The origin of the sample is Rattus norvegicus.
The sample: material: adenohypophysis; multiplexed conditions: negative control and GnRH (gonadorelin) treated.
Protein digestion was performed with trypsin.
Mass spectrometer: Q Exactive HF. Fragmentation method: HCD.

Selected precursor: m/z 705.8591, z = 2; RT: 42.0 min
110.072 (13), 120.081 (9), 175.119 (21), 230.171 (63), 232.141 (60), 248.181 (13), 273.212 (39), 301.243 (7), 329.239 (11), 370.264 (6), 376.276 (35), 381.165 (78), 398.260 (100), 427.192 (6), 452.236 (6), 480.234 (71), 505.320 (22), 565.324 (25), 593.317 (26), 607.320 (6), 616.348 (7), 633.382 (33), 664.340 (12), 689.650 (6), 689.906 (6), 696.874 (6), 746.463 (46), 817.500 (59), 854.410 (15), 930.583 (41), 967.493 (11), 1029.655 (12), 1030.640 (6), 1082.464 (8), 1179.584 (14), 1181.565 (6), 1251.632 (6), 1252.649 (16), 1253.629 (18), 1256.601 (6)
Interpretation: [TMT6plex]-VSC[Carbamidomethyl]MFIPDGR
Confidence in the match: 99%
Formula: C58[13C]4H100N15[15N]O17S2
Monoisotopic mass: 1409.6998 Da
Precursor error: +2.7 ppm
Matched intensity: 34%
Backbone bonds with an ion: 5 of 9
Organism: Rattus norvegicus
Precursor neutral mass: 1409.704 Da
Order not fixed by the main ion series: S2-F5, P7-D8
What each peak is:
110.072 13 ?
120.081 9 imm F
175.119 21 y1
230.171 63 intact tag
232.141 60 y2
248.181 13 ?
273.212 39 ?
301.243 7 a1
329.239 11 b1
370.264 6 ?
376.276 35 ?
381.165 78 ?
398.260 100 b2-H2O
427.192 6 y4-NH3
452.236 6 ?
480.234 71 ?
505.320 22 ?
565.324 25 ?
593.317 26 ?
607.320 6 ?
616.348 7 ?
633.382 33 ?
664.340 12 ?
689.650 6 ?
689.906 6 ?
696.874 6 ?
746.463 46 ?
817.500 59 ?
854.410 15 b5
930.583 41 ?
967.493 11 b6
1029.655 12 ?
1030.640 6 ?
1082.464 8 y9
1179.584 14 b8
1181.565 6 ?
1251.632 6 ?
1252.649 16 ?
1253.629 18 ?
1256.601 6 ?